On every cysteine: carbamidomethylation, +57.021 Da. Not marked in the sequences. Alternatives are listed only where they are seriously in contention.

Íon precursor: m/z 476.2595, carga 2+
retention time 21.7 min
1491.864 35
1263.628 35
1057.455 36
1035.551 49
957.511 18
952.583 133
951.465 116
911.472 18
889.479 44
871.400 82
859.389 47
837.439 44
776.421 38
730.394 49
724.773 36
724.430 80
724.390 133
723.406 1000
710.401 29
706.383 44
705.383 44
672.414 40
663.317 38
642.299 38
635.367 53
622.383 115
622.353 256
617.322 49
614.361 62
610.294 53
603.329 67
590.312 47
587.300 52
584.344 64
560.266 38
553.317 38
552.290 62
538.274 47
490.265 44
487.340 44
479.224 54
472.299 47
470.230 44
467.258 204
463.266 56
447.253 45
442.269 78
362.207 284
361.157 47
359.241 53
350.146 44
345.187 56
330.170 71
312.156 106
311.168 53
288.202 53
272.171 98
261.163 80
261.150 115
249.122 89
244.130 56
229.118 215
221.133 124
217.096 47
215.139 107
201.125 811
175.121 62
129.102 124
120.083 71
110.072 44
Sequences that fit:
1) DITFLTNK | 60%
Precursor neutral mass: 950.504 Da
Peak annotations: {"y3": 362.207, "y5": 622.353, "y6": 723.406, "b2": 229.118, "b3": 330.170, "b5": 590.312, "y1-H2O": 129.102, "y2-NH3": 244.130, "y6-H2O": 705.383, "y6-NH3": 706.383, "b3-H2O": 312.156, "a2": 201.125, "precursor-H2O²⁺": 467.258, "int(IT)": 215.139, "int(TF)": 249.122, "immonium F": 120.083}

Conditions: The sample analysed here came from Taenia hydatigena. The proteins had been digested by trypsin. The peptides were measured on TripleTOF 5600.